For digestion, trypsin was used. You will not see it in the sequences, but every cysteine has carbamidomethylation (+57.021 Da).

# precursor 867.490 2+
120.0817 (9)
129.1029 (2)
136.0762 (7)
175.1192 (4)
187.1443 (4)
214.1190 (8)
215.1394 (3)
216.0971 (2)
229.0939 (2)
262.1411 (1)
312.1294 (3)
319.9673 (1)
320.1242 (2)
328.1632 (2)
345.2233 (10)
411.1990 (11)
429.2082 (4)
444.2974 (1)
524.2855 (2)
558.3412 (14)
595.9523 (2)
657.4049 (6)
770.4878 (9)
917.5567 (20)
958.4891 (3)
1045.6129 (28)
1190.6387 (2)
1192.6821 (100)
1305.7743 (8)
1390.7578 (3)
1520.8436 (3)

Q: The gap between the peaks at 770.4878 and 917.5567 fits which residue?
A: The residue matching the gap of 147.0689 is phenylalanine (F), residue mass 147.0684.

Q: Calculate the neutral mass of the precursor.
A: 1732.965 Da, found by subtracting 1.00728 from the m/z and multiplying the difference by 2.

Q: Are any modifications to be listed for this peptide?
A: No, none to report.

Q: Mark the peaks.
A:
120.0817 → imm(F)
175.1192 → y1
187.1443 → internal-TI-CO
214.1190 → b2
215.1394 → internal-TI
216.0971 → internal-NT
229.0939 → internal-NN
328.1632 → b3
345.2233 → y3
411.1990 → b4-H2O
429.2082 → b4
444.2974 → y4
524.2855 → b5-H2O
558.3412 → y5
657.4049 → y6
770.4878 → y7
917.5567 → y8
1045.6129 → y9
1192.6821 → y10
1305.7743 → y11
1520.8436 → y13

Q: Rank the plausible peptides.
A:
- VNNTIFQFLVNVGIR: almost certain

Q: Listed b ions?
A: b2, b3 and b4.

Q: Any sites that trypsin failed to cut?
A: Missed cleavages: none.

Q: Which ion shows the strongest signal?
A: The peak at m/z 1192.6821 belongs to y10, i.e. the last 10 residues (FQFLVNVGIR), charge 1+.